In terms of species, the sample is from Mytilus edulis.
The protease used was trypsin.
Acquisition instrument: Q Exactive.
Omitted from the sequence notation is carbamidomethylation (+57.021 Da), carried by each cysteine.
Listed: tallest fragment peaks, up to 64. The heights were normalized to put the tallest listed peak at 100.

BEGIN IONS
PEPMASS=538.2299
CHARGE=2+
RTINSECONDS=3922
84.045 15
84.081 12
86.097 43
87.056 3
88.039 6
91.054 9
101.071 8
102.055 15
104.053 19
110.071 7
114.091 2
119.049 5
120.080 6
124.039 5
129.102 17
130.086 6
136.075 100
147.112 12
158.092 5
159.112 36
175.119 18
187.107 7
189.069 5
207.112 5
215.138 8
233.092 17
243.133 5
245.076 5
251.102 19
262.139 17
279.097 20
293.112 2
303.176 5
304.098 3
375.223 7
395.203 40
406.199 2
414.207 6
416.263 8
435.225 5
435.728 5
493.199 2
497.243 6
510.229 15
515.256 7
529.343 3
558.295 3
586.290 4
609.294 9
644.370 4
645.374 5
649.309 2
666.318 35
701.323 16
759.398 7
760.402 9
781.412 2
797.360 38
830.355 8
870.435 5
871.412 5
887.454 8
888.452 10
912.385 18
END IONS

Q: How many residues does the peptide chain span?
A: Residue count: 9.

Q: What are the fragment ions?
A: y1 +R (175.12); y3 +GY (395.20); y4 +D (510.23); y5 +V (609.29); y6 +G (666.32); y7 +M (797.36); y8 +D (912.39); b2 +YD (279.10); y1-NH3 (158.09); y4-NH3 (493.20); a2 (251.10); internal-MG (189.07); internal-DMG (304.10); immonium D (88.04); immonium M (104.05); immonium Y (136.08)

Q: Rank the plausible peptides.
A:
#1 YDMGVDGYR [99%]
Likely interfering peptide: RQETADELEYLDK/3 at m/z 537.26, with y1 (147.11); y2 (262.14); y3 (375.22); b3 (414.21); b4 (515.26); b5 (586.29); b6 (701.32)